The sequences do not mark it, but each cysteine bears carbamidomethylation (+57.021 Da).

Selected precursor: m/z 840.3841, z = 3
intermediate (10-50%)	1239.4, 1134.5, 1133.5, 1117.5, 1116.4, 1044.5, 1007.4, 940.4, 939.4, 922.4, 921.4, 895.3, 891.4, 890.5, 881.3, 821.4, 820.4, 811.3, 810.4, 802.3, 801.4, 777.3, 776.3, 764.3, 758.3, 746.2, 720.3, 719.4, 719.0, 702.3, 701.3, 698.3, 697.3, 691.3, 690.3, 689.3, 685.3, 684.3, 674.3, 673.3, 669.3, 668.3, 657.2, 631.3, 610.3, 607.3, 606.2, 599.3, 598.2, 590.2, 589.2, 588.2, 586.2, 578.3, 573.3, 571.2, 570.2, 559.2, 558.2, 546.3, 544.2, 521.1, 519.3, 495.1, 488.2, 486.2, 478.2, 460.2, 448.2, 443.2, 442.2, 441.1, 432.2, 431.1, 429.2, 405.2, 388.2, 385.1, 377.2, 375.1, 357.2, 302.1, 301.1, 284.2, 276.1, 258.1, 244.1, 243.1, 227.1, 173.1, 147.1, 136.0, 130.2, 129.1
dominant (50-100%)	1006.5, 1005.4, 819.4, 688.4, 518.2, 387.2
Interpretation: FGTGDQIGYADNFQDAMGILEEK
Estimated probability: 0.99
PTMs: none
Calculated monoisotopic mass: 2518.1322 Da
Explained intensity: 49%
Protein: Flavodoxin (fld, O52659)
Position in protein: 88-110
Precursor neutral mass: 2518.130 Da
Order not shown by the fragments: F1-D5, A10-N12
Labelled peaks:
ion	m/z
y1+	147.1
y2+	276.1
y3+	405.2
y4+	518.2
y5+	631.3
y6+	688.4
y7+	819.4
y8+	890.5
y9+	1005.4
y10+	1133.5
b5+	478.2
b6+	606.2
b7+	719.4
b8+	776.3
b9+	939.4
b12+	1239.4
y1-H2O+	129.1
y2-H2O+	258.1
y3-H2O+	387.2
y7-H2O+	801.4
b5-H2O+	460.2
b6-H2O+	588.2
b7-H2O+	701.3
b9-H2O+	921.4
a6+	578.3
imm. Y	136.0
y6+ isotope	689.3
y7-H2O+ isotope	802.3
y7+ isotope	820.4
y8+ isotope	891.4
y9+ isotope	1006.5
y10+ isotope	1134.5

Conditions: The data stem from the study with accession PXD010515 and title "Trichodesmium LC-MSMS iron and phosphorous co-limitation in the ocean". The sample is from Trichodesmium erythraeum IMS101. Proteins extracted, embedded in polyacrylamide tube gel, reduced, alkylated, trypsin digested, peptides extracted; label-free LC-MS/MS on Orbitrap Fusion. Conditions of this sample: strain: IMS101. Proteolytic enzyme: trypsin. Instrument of acquisition: Orbitrap Fusion. Fragment tolerance: 0.5 m/z.